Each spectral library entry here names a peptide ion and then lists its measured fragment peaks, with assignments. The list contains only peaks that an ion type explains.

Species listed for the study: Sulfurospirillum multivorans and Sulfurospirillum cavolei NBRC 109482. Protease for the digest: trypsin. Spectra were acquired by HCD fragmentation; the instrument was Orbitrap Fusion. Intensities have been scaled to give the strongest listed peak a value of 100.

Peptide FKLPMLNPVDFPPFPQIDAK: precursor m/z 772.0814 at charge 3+
104.0529:4.4(Imm-M) 120.0808:65.2(Imm-F) 129.1022:57.5(y1-H2O) 130.0862:6.5(y1-NH3) 147.1128:16.7(y1) 169.1335:18.7(internal PV-CO)
183.1491:5.5(internal LP-CO) 197.1284:10.9(internal PV) 200.1394:5.7(y2-H2O) 201.1057:5.6(internal PM-CO) 201.1234:7.7(y2-NH3) 211.1439:6.6(internal LP)
212.1026:4.8(internal NP) 217.1333:11.9(internal FP-CO) 218.1498:38.2(y2) 226.1186:12.8(internal PQ) 228.1339:5.6(internal LN) 229.1005:9.8(internal PM)
229.1181:4.5(internal ID) 245.1283:11.8(internal FP) 276.1706:16.2(b2) 311.1712:4.5(internal NPV) 312.1554:29.1(internal PVD) 333.1765:6.5(y3)
339.2027:7.5(internal PQI) 342.1828:10.1(internal LPM) 389.2545:11.8(b3) 426.1982:7.0(internal NPVD) 446.2611:7.3(y4) 454.2297:14.7(internal PQID)
456.2276:15.1(internal PMLN) 458.2507:6.3(y8(2+)) 459.2235:5.9(internal PVDF) 470.2403:5.2(internal PFPQ) 471.2675:6.6(b8(2+)) 506.7769:91.1(y9(2+))
525.2674:4.9(internal PQIDA) 569.3110:6.1(b10-H2O(2+)) 583.3233:5.5(internal PFPQI) 652.3495:6.0(internal PMLNPV) 671.3729:79.5(y6) 680.3749:5.6(internal PPFPQI)
730.4333:12.7(b6) 818.4410:15.8(y7) 827.4482:10.8(b7-NH3) 844.4754:26.6(b7) 915.4943:96.5(y8) 994.5390:4.7(y9-H2O)
1012.5470:100.0(y9) 1075.5682:9.0(b19-H2O(2+)) 1155.6238:28.1(b10) 1159.6149:12.0(y10) 1274.6399:17.2(y11) 1302.6926:20.8(b11)
Estimated probability: 0.99

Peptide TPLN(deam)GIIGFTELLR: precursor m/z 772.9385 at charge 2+
120.0808:14.4(Imm-F) 171.1128:25.3(a2) 175.1189:15.9(y1) 183.1492:10.2(internal PL-CO) 199.1077:22.6(b2) 201.1232:6.1(internal LN(deam)-CO)
211.1440:6.6(internal PL) 215.1390:15.5(internal EL-CO) 229.1182:3.7(internal LN(deam)) 243.1337:3.4(internal EL) 286.1395:8.2(internal LN(deam)G) 288.2030:2.5(y2)
294.1810:6.2(b3-H2O) 312.1918:14.0(b3) 326.1710:21.7(internal PLN(deam)) 383.1924:12.5(internal PLN(deam)G) 399.2239:4.5(a4) 401.2875:5.5(y3)
409.2088:2.3(b4-H2O) 427.2188:21.6(b4) 466.2294:8.4(b5-H2O) 484.2404:12.4(b5) 496.2769:11.8(internal PLN(deam)GI) 530.3288:2.8(y4)
551.3194:2.1(y10-NH3(2+)) 569.3297:29.3(a6) 579.3135:9.0(b6-H2O) 597.3249:19.2(b6) 609.3610:4.8(internal PLN(deam)GII) 631.3781:8.2(y5)
682.4156:2.5(a7) 692.3981:3.8(b7-H2O) 710.4098:4.4(b7) 713.4106:2.3(y13-H2O(2+)) 722.4147:11.1(y13(2+)) 763.9333:8.3(prec-H2O(2+))
778.4470:12.5(y6) 835.4682:87.0(y7) 948.5519:100.0(y8) 1061.6370:12.3(y9) 1118.6575:41.4(y10) 1233.6852:47.8(y11)
1346.7698:22.7(y12)
Estimated probability: 0.99